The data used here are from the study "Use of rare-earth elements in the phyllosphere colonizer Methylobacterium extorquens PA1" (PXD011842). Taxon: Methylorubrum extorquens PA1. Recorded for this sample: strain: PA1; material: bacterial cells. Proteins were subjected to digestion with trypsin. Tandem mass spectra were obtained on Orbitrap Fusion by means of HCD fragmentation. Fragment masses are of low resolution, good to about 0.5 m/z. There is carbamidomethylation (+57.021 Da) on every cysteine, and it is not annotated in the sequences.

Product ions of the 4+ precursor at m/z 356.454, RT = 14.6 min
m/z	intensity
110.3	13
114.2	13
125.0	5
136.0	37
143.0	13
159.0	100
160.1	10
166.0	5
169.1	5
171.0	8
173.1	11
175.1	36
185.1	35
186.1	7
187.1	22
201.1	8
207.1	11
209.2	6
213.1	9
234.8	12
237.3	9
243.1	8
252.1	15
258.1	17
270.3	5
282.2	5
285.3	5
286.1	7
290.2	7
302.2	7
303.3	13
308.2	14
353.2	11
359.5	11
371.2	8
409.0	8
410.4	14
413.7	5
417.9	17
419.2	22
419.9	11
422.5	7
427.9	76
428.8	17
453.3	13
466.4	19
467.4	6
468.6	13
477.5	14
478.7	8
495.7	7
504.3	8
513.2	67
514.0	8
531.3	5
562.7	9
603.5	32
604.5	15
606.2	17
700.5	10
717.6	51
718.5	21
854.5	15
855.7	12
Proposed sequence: VLSVAVHNHYKR
Match confidence: almost certain, 99%
Modified residues: none; Calculated monoisotopic mass: 1421.7892 Da; Share of listed intensity explained: 49%; Cleavages seen: 10 of 11; Source protein: ATP-dependent Clp protease ATP-binding subunit ClpX (clpX, A9W5F6)
Marked peaks: 110.3 [immonium H]; 136.0 [immonium Y]; 175.1 [y_1+]; 185.1 [a_2+]; 282.2 [b_3-H2O+]; 302.2 [y_4++]; 303.3 [y_2+]; 359.5 [y_5++]; 427.9 [y_6++]; 466.4 [y_3+]; 467.4 [y_3+ isotope]; 477.5 [y_7++]; 513.2 [y_8++]; 562.7 [y_9++]; 603.5 [y_4+]; 604.5 [y_4+ isotope]; 606.2 [y_10++]; 700.5 [y_5-NH3+]; 717.6 [y_5+]; 718.5 [y_5+ isotope]; 854.5 [y_6+]